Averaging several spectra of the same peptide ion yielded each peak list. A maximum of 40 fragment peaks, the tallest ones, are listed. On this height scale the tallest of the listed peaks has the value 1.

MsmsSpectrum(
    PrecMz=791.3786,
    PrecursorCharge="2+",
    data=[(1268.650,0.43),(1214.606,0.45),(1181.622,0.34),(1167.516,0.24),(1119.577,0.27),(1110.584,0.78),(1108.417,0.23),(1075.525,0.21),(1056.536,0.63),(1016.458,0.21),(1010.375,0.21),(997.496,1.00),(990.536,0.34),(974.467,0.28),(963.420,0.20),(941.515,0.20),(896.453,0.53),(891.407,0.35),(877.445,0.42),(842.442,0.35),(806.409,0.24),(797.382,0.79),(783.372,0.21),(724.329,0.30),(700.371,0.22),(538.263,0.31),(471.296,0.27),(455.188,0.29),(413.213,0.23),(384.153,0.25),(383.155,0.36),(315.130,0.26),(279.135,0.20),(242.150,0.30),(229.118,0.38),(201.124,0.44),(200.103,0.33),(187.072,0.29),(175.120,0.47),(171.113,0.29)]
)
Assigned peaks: 806.409: y_7 | 877.445: y_8 | 990.536: y_9 | 1119.577: y_10
Suggested sequence: MTTEELAEC(+57.02)LGVTK
Est. probability: 90%
Elemental formula: C65H112N16O25S2 | Calculated monoisotopic mass: 1580.7426 Da | Bond coverage: 4 of 13 | Order not shown by the fragments: M1-E4, E8-K14

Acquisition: The specimen is from Escherichia coli. Fragmented using HCD.